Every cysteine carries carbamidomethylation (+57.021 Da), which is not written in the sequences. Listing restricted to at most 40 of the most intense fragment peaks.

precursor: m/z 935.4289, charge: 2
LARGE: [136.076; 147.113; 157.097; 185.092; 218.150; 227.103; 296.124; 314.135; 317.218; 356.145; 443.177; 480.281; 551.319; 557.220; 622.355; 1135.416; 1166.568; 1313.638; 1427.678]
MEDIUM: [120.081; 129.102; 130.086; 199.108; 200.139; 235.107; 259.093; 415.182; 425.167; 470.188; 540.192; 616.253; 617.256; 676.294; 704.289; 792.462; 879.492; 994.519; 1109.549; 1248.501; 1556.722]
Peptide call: SPEENFGDDSGLAAYVAK (99%)
Formula: C81H120N20O31
Calculated monoisotopic mass: 1868.8428 Da
Mass error: +0.2 ppm
Intensity explained: 99%
Protein match: 2-Hydroxyacid oxidase 1 (HAO1, Q9UJM8)
Residues the ladder does not order: S1-P2
Peaks accounted for: 1166.57 [y_12]; 314.14 [b_3]; 157.10 [a_2]; 480.28 [y_4]; 218.15 [y_2]; 356.15 [internal-PEE]; 185.09 [b_2]; 551.32 [y_5]; 136.08 [Imm-Y]; 317.22 [y_3]; 622.36 [y_6]; 1313.64 [y_13]; 443.18 [b_4]; 147.11 [y_1]; 1427.68 [y_14]; 1135.42 [b_11]; 296.12 [b_3-18]; 227.10 [internal-PE]; 557.22 [b_5]; 792.46 [y_8]; 879.49 [y_9]; 994.52 [y_10]; 129.10 [y_1-18]; 470.19 [internal-PEEN]; 704.29 [b_6]; 676.29 [a_6]; 415.18 [a_4]; 1109.55 [y_11]; 199.11 [internal-PE-28]; 540.19 [b_5-17]; 425.17 [b_4-18]; 235.11 [internal-AY]; 200.14 [y_2-18]; 1556.72 [y_15]; 120.08 [Imm-F]; 1248.50 [b_12]; 259.09 [internal-EE]; 130.09 [y_1-17]; 617.26 [internal-PEENF]

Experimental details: Sample origin: Homo sapiens. Conditions of this sample: clinical group: histologically normal; time: adult; material: gallbladder; extract: basic reversed-phase peptide fractionation; method: basic reversed-phase fractionation, LTQ Orbitrap Elite; fraction: 01. Fragmentation was carried out by HCD.